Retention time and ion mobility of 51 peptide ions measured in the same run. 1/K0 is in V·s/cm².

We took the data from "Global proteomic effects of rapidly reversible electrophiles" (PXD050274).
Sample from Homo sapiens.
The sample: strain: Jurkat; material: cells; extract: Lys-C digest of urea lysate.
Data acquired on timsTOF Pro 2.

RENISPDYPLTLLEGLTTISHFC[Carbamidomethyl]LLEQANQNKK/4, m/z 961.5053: 51.5 min, 1/K0 1.146
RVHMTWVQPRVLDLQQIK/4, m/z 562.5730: 32.9 min, 1/K0 0.888
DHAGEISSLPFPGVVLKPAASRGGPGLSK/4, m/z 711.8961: 35.6 min, 1/K0 1.004
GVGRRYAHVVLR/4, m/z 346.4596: 17.4 min, 1/K0 0.714
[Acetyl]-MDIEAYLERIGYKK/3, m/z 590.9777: 44.7 min, 1/K0 0.820
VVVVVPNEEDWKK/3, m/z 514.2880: 29.5 min, 1/K0 0.835
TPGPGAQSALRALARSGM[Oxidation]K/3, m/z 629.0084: 26.1 min, 1/K0 0.924
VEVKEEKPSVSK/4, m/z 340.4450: 15.0 min, 1/K0 0.714
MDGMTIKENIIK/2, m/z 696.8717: 29.0 min, 1/K0 1.015
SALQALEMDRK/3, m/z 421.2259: 26.5 min, 1/K0 0.744
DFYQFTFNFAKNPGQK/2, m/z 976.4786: 40.3 min, 1/K0 1.209
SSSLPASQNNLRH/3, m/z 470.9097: 17.6 min, 1/K0 0.750
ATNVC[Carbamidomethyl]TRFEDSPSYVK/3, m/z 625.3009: 25.1 min, 1/K0 0.877
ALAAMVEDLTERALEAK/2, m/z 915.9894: 45.8 min, 1/K0 1.210
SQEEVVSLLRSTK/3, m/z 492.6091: 29.6 min, 1/K0 0.793
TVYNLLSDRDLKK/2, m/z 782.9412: 27.2 min, 1/K0 1.050
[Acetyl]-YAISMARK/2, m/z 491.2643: 26.3 min, 1/K0 0.854
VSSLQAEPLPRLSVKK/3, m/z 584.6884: 27.0 min, 1/K0 0.841
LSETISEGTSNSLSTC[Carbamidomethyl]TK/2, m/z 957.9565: 25.0 min, 1/K0 1.118
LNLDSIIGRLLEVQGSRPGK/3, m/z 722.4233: 46.7 min, 1/K0 0.973
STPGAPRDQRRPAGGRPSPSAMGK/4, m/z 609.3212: 14.6 min, 1/K0 0.873
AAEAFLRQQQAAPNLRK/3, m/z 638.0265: 23.3 min, 1/K0 0.885
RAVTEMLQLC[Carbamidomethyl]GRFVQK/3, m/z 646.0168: 31.3 min, 1/K0 0.888
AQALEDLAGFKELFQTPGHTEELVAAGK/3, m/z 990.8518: 42.9 min, 1/K0 1.192
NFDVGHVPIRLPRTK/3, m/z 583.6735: 29.2 min, 1/K0 0.871
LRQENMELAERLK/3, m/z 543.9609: 23.9 min, 1/K0 0.852
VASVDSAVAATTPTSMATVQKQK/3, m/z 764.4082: 27.2 min, 1/K0 1.040
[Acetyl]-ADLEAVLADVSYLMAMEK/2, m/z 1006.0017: 56.8 min, 1/K0 1.265
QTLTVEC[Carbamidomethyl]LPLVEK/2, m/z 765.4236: 38.4 min, 1/K0 1.058
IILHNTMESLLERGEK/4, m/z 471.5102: 32.0 min, 1/K0 0.799
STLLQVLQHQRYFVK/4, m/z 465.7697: 36.6 min, 1/K0 0.776
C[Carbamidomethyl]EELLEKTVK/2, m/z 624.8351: 22.5 min, 1/K0 0.934
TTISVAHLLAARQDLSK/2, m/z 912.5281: 32.1 min, 1/K0 1.192
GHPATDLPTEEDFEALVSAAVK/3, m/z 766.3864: 45.7 min, 1/K0 0.992
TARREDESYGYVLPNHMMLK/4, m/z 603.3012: 29.3 min, 1/K0 0.901
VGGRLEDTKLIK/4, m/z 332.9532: 21.4 min, 1/K0 0.720
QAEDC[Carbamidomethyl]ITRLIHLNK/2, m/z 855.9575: 32.4 min, 1/K0 1.101
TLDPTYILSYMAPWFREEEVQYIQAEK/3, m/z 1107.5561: 56.1 min, 1/K0 1.090
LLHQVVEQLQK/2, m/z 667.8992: 26.3 min, 1/K0 0.980
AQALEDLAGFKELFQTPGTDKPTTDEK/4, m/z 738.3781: 40.7 min, 1/K0 0.939
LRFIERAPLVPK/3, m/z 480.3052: 28.1 min, 1/K0 0.836
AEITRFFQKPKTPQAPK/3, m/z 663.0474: 24.9 min, 1/K0 0.930
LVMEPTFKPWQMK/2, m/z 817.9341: 36.0 min, 1/K0 1.088
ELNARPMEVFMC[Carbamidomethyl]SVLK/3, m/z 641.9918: 43.7 min, 1/K0 0.890
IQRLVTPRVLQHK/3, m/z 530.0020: 21.6 min, 1/K0 0.860
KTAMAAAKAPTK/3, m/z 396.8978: 22.9 min, 1/K0 0.727
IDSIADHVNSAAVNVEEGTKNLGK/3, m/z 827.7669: 32.1 min, 1/K0 1.071
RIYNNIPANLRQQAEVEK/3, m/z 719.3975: 25.2 min, 1/K0 0.969
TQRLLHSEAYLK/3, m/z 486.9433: 21.4 min, 1/K0 0.842
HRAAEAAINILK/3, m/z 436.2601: 23.8 min, 1/K0 0.822
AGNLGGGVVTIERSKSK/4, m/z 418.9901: 21.2 min, 1/K0 0.763